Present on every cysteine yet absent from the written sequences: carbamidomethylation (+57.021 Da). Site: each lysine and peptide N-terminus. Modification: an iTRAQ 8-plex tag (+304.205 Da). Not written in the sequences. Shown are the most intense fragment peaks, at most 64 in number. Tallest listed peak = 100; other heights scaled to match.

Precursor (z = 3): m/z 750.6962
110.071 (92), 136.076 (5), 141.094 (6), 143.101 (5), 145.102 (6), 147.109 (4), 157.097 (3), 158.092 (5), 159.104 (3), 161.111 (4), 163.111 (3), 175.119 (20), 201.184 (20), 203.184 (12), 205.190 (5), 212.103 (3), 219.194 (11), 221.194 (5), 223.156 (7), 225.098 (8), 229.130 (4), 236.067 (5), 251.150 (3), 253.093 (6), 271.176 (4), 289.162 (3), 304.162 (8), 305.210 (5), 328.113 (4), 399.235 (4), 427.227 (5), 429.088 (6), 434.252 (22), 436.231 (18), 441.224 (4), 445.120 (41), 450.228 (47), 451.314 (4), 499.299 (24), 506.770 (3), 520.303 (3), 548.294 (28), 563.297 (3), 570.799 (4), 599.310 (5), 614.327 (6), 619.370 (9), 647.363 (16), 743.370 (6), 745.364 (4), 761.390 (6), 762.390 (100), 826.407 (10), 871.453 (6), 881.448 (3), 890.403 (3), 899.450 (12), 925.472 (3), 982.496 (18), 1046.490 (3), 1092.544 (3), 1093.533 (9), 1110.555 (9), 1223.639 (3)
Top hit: ENVDHIQGVM[+15.9949]EDM[+15.9949]QLR
Confidence: 99%
Modified residues: oxidation on M10 and oxidation on M13
Formula: C85[13C]7H152N27[15N]O33S2
Theoretical neutral mass: 2249.0723 Da
Matched intensity: 67%
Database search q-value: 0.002
Source protein: SEC14 domain and spectrin repeat-containing protein 1 (Sestd1, B5DFL9)
Stretches of unproven order: V9-D12, M13-L15
Ion assignments:
- 175.119: y1
- 563.297: y4
- 434.252: b1
- 548.294: b2
- 647.363: b3
- 762.390: b4
- 899.450: b5
- 450.228: b5^2
- 506.770: b6^2
- 570.799: b7^2
- 599.310: b8^2
- 158.092: y1-NH3
- 271.176: y2-NH3
- 399.235: y3-NH3
- 499.299: y4-CH4SO
- 614.327: y5-CH4SO
- 743.370: y6-CH4SO
- 890.403: y7-CH4SO
- 1046.490: y9-CH4SO
- 745.364: b4-NH3
- 881.448: b5-H2O
- 441.224: b5-H2O^2
- 520.303: a2
- 619.370: a3
- 871.453: a5
- 157.097: GV internal
- 223.156: HI-CO internal
- 225.098: DH-CO internal
- 251.150: HI internal
- 253.093: DH internal
- 436.231: HIQG internal
- 110.071: imm. H
- 305.210: cleaved tag

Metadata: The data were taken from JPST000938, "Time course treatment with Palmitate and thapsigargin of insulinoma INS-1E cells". Sample: Rattus rattus. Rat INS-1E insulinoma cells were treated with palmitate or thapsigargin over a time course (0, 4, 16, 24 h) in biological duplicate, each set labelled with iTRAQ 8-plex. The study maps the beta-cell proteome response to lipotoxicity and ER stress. Sample details: material: INS-1E insulinoma cells; strain: INS-1E. Protease: trypsin. Tandem mass spectra were obtained on LTQ Orbitrap Velos by means of HCD fragmentation.